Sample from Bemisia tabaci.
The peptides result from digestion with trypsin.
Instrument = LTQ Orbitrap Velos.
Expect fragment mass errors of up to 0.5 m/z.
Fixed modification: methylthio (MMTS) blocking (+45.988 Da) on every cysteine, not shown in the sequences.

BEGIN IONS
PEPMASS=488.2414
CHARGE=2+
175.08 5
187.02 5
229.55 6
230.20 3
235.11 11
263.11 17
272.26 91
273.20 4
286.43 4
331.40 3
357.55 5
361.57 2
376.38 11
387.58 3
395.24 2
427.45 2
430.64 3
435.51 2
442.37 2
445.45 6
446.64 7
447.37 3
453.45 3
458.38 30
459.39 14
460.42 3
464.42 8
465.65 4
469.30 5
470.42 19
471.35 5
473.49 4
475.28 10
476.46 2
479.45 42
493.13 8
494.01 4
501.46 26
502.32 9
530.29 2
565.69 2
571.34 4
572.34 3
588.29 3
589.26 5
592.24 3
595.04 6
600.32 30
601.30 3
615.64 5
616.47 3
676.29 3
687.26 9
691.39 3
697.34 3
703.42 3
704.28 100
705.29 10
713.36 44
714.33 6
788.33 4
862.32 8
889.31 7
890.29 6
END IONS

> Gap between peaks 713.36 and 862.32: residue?
The gap is 148.96, which matches cysteine (C) with methylthio (MMTS) blocking, residue mass 149.00.

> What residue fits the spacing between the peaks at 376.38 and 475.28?
Between the peaks lies a gap of 98.90, matching valine (V), for which the residue mass is 99.07.

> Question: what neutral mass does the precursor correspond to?
974.468 Da; that is (m/z − 1.00728) times 2.

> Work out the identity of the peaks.
- y1 +R, 175.08
- y2 +P, 272.26
- y4 +ND, 501.46
- y5 +V, 600.32
- y6 +I, 713.36
- y7 +C, 862.32
- b2 +IC, 263.11
- b3 +I, 376.38
- b4 +V, 475.28
- b5 +N, 589.26
- b6 +D, 704.28
- b5-H2O, 571.34
- b6-NH3, 687.26
- a2, 235.11
- precursor-H2O++, 479.45
- b4 isotope, 476.46
- y4 isotope, 502.32
- y5 isotope, 601.30
- b6 isotope, 705.29
- y6 isotope, 714.33

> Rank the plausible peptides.
ICIVNDPR
Confidence: 99%

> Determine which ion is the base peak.
m/z 704.28 = b6; the first 6 residues (ICIVND), charge 1+.

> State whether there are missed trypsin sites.
Missed cleavages: none.